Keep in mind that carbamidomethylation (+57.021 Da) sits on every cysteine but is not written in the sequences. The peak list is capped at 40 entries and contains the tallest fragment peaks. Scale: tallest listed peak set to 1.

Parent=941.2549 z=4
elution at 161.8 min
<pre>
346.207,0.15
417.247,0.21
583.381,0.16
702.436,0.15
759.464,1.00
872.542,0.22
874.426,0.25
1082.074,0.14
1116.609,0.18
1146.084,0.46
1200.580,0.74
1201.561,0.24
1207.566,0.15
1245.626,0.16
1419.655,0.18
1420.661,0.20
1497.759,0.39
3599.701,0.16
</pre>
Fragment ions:
y6+	702.436
y7+ +G	759.464
y8+ +I	872.542
y10+ +DE	1116.609
b5+	583.381
b20++	1146.084
Match: ELIKVTLLQNTDEDIHEVAEILEDEIGLETVLK
P(correct): 0.60
Alternatives: another sequence or form, probability 0.40
Observed mass: 3760.990 Da

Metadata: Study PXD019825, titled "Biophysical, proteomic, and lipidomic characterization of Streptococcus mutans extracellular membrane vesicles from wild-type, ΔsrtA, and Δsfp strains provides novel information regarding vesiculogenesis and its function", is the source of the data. The sample derives from Streptococcus mutans serotype C. Experimental condition: material: cytoplasmic membrane; medium: Terleckyj defined medium; genotype: sfp deletion. Cleavage enzyme: trypsin. MS/MS acquired on Q Exactive HF.